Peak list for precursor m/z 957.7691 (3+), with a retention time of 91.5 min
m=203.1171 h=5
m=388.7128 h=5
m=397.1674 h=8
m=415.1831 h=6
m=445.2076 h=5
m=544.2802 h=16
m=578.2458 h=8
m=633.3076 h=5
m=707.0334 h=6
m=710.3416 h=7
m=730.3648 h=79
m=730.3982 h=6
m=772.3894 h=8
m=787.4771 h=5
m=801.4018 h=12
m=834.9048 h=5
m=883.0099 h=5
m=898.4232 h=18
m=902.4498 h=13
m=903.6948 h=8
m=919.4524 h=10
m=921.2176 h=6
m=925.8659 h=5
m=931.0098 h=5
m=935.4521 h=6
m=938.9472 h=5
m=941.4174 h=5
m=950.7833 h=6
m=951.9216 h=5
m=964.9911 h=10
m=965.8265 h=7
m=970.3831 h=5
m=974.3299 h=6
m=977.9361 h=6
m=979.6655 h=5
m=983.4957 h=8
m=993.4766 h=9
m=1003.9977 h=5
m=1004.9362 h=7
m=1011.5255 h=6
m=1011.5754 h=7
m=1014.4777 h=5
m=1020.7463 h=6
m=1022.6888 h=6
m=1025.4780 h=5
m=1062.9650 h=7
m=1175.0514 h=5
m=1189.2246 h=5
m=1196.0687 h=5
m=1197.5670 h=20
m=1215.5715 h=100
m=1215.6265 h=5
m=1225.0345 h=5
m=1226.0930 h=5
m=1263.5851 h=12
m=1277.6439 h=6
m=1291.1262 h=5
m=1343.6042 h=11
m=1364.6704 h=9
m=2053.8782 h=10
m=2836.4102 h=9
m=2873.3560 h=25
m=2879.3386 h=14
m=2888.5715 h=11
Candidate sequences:
* MAEIVLDFQSFDMEPDTTAPAGAVC[+57.0215]R - 0.90
Elemental formula: C123H191N31O42S3
Calculated monoisotopic mass: 2870.2925 Da
Explained intensity: 45%
Bonds covered: 9 of 25
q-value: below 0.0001
Peak labels:
633.3076: y6
730.3648: y7
801.4018: y8
902.4498: y9
1215.5715: y12
445.2076: b4
544.2802: b5
772.3894: b7
919.4524: b8
1197.5670: y12-H2O
1263.5851: b11-H2O
2053.8782: b18-NH3
415.1831: int. PDTT

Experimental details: Proteins were digested with trypsin. MS/MS acquired on timsTOF Pro.